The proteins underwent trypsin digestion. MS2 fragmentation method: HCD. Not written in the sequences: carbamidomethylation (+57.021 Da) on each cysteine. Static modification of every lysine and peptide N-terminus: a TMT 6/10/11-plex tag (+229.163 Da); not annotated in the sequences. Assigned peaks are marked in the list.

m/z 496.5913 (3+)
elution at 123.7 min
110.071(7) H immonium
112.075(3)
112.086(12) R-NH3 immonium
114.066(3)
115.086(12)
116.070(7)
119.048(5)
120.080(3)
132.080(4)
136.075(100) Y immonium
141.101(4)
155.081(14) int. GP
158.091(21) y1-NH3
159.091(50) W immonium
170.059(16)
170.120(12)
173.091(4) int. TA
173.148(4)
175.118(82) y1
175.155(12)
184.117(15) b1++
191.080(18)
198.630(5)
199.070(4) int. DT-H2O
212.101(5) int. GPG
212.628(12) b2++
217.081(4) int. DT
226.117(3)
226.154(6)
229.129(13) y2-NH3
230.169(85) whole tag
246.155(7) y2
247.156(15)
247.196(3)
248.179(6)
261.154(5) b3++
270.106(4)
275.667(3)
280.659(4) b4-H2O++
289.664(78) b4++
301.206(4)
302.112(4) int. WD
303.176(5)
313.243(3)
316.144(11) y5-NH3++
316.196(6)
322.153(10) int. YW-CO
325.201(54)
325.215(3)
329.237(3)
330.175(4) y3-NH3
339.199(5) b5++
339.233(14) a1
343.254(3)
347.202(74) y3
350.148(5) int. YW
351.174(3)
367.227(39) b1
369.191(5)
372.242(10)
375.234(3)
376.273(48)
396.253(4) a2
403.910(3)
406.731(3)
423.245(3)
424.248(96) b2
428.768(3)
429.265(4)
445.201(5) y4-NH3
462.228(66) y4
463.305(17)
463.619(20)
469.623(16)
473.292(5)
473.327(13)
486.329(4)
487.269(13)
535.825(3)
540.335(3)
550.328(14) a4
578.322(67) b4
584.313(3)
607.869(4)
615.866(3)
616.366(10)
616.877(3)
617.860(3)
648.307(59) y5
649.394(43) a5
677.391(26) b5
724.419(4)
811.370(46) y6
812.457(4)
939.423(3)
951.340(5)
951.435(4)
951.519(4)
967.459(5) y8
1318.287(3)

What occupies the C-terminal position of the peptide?
Residue: arginine (R).

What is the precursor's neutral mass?
Applying (m/z − 1.00728) × 3 yields 1486.752 Da.

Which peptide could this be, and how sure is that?
HGPGVYWDTAR
P(correct): 99%

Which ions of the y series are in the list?
y1, y2, y3, y4, y5, y6 and y8.